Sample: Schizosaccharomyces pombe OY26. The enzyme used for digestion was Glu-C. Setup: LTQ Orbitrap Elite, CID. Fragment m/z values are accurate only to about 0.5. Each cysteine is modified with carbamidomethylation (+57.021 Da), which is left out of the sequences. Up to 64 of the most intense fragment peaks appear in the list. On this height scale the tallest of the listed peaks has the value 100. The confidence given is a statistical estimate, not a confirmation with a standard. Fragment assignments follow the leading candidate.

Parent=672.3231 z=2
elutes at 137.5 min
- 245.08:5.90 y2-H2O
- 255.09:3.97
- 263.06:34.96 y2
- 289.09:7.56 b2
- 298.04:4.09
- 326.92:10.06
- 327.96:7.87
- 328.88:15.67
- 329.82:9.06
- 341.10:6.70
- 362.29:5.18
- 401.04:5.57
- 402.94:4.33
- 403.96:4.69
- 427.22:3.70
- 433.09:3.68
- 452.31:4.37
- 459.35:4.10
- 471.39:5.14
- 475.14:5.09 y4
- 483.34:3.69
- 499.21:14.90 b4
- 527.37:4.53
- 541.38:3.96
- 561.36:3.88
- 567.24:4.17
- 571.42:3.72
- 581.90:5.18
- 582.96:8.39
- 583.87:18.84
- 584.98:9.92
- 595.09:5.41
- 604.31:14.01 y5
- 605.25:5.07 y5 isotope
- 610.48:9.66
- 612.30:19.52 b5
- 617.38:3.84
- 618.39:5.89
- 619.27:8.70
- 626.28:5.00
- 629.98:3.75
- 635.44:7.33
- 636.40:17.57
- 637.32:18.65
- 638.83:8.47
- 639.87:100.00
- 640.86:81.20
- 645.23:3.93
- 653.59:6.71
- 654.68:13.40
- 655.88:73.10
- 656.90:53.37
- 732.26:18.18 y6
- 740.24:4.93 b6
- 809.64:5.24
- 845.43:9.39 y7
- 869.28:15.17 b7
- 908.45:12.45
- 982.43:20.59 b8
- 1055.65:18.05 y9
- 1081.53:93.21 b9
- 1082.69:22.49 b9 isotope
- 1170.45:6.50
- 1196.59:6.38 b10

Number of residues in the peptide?
It has 11 residues.

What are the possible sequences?
[+42.0106]-MDPILQELVDE
Confidence: confident

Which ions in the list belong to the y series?
y2, y4, y5, y6, y7 and y9.